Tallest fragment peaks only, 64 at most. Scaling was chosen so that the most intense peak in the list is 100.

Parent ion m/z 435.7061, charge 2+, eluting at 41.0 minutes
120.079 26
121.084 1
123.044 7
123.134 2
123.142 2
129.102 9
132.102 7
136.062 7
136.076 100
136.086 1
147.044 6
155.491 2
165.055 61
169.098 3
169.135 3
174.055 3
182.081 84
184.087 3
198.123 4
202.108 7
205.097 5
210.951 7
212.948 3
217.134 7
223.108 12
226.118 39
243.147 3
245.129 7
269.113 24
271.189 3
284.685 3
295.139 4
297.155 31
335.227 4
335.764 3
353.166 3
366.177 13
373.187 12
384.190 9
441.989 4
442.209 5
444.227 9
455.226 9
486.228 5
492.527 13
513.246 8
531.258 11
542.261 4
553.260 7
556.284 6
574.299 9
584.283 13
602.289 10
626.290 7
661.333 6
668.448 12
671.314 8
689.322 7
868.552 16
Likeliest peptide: FPQASASY, almost certain, 99%
Modified residues: none
Share of listed intensity explained: 63%
Organism: Homo sapiens
Observed mass: 869.398 Da
Stretches of unproven order: F1-P2
Interpreted peaks: 120.08 -> immonium F, 136.08 -> immonium Y, 182.08 -> y1, 198.12 -> internal-PQ-CO, 217.13 -> a2, 226.12 -> internal-PQ, 245.13 -> b2, 269.11 -> y2, 297.16 -> internal-PQA, 373.19 -> b3, 384.19 -> internal-PQAS, 444.23 -> b4, 455.23 -> internal-PQASA, 513.25 -> b5-H2O, 531.26 -> b5, 574.30 -> a6, 584.28 -> b6-H2O, 602.29 -> b6, 626.29 -> y6, 661.33 -> a7, 671.31 -> b7-H2O, 689.32 -> b7

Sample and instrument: Taxonomy: Homo sapiens. Conditions of this sample: strain: C1R.B*35:01; material: B-lymphoblastoid cells; genotype: transfected with HLA-B*35:01; treatment: uninfected; extract: HLA class I peptides immunopurified with W6/32 antibody; fraction: pool 1. Digestion: none; peptides measured without protease treatment. MS used: Q Exactive.